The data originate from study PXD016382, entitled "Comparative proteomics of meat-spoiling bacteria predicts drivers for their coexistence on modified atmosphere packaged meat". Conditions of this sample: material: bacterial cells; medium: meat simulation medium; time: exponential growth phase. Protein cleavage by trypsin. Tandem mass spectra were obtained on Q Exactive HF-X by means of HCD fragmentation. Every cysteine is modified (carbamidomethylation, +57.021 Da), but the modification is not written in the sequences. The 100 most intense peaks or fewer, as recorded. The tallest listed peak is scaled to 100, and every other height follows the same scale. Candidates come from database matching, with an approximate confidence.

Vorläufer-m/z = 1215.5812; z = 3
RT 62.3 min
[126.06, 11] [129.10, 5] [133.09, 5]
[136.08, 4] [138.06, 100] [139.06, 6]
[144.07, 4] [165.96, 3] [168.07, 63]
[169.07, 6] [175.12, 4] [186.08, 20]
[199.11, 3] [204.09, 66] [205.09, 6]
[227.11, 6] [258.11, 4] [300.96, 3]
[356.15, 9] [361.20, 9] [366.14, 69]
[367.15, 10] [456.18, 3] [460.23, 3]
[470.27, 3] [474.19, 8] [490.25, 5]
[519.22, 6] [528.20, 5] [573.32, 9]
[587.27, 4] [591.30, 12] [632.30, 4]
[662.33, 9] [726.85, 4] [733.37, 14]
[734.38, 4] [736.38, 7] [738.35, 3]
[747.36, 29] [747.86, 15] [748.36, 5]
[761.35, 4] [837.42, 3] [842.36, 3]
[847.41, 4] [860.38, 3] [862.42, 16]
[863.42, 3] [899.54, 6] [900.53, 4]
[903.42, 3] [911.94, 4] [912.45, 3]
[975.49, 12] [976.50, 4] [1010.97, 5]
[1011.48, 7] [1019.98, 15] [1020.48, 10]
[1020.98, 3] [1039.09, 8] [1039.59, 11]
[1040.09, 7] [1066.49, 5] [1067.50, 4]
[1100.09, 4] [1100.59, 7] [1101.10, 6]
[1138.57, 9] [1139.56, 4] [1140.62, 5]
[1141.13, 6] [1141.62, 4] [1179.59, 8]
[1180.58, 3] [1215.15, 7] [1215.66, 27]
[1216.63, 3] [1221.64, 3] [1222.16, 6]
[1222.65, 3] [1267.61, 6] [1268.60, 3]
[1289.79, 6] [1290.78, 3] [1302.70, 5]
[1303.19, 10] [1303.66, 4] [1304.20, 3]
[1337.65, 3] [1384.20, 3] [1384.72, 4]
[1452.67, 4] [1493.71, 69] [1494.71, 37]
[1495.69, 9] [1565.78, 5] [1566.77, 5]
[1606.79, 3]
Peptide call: MKAEIYTNDLGTDIQETDIPEEYLEAATEWR [90%]
Mods: none
Formula: C159H242N38O58S
Precursor mass error: +9.4 ppm
Bond coverage: 23 of 30
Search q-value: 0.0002
Source protein: Elongation factor G (fusA, A0AAW9K0S9)
Taxon: Carnobacterium maltaromaticum
Peak annotations: 136.08 is immonium Y, 175.12 is y(1), 356.15 is int. PEE, 361.20 is y(2), 460.23 is b(4), 474.19 is int. QETD, 490.25 is y(3), 519.22 is int. PEEY, 573.32 is b(5), 591.30 is y(4), 632.30 is int. PEEYL, 662.33 is y(5), 726.85 is b(13)++, 733.37 is y(6), 734.38 is y(6) isotope, 736.38 is b(6), 738.35 is y(12)-H2O++, 747.36 is y(12)++, 747.86 is y(12)++ isotope, 748.36 is y(12)++ 2nd isotope, 837.42 is b(7), 847.41 is b(15)++, 862.42 is y(7), 863.42 is y(7) isotope, 903.42 is b(16)-NH3++, 911.94 is b(16)++, 912.45 is b(16)++ isotope, 975.49 is y(8), 976.50 is y(8) isotope, 1010.97 is b(18)-H2O++, 1011.48 is b(18)-NH3++, 1019.98 is b(18)++, 1020.48 is b(18)++ isotope, 1020.98 is b(18)++ 2nd isotope, 1066.49 is b(9), 1067.50 is b(9) isotope, 1138.57 is y(9), 1179.59 is b(10), 1180.58 is b(10) isotope, 1267.61 is y(10), 1268.60 is y(10) isotope, 1337.65 is b(12), 1452.67 is b(13), 1493.71 is y(12), 1494.71 is y(12) isotope, 1565.78 is b(14), 1606.79 is y(13)